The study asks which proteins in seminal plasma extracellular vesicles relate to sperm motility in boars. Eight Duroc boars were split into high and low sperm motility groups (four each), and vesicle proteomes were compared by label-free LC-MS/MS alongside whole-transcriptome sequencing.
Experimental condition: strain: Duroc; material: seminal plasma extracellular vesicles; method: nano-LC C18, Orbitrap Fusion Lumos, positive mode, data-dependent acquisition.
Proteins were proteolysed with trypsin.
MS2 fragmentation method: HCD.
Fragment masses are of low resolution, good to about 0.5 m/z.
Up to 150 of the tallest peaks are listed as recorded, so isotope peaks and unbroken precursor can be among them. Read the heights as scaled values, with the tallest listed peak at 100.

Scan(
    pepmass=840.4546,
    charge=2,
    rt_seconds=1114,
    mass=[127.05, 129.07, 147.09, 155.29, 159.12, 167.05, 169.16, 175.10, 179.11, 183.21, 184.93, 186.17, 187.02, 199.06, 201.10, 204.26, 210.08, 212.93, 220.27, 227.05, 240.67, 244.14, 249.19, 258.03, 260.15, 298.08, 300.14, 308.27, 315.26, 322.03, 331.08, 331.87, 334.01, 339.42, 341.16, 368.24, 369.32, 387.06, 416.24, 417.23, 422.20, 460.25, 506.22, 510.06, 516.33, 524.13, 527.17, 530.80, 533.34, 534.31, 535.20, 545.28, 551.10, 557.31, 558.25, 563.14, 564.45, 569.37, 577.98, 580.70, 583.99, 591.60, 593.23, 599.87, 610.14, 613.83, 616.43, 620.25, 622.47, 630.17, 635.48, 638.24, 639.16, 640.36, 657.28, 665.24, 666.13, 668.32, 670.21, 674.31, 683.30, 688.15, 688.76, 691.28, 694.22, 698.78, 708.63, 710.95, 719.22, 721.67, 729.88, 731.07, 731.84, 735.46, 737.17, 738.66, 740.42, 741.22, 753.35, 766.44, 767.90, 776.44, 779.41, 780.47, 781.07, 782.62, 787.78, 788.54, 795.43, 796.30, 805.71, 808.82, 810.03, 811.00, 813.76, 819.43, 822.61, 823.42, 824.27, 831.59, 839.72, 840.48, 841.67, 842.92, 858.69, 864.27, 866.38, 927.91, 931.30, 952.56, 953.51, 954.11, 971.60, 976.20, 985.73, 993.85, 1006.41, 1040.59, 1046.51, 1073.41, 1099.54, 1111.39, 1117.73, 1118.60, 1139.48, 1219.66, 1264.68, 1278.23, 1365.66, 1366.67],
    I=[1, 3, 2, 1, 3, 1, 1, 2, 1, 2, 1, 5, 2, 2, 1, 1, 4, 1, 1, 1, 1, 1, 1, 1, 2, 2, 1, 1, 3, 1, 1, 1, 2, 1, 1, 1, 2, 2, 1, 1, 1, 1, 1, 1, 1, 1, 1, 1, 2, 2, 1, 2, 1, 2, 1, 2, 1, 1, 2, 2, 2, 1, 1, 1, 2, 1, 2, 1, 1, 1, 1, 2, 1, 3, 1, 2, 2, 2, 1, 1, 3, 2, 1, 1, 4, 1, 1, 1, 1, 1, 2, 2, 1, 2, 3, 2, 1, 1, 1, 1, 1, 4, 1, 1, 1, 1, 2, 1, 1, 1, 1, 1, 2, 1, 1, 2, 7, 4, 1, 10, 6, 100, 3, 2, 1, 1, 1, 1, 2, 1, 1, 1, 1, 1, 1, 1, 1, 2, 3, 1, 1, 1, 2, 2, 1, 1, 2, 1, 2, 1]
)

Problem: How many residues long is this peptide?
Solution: Length: 15 residues.

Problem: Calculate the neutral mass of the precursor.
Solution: 1678.895 Da, i.e. (m/z − 1.00728) × 2.

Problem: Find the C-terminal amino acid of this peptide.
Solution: K (lysine).

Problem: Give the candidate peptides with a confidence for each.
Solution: SVQTFADKSKQEALK (99%)

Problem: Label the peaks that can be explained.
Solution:
precursor-18^2+	831.59
b3	315.26
y1-18	129.07
a2	159.12
y9	1046.51
y11	1264.68
y1	147.09
y10	1117.73
b5	563.14
y2	260.15
y10 M+1	1118.60
b3-17	298.08
b5-18	545.28
y12	1365.66
b4	416.24
y4	460.25
y3	331.08
y12 M+1	1366.67
b2-18	169.16
y9^2+	524.13

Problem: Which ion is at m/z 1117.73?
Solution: That's y10 at m/z 1117.73, in other words the last 10 residues (ADKSKQEALK), charge 1+.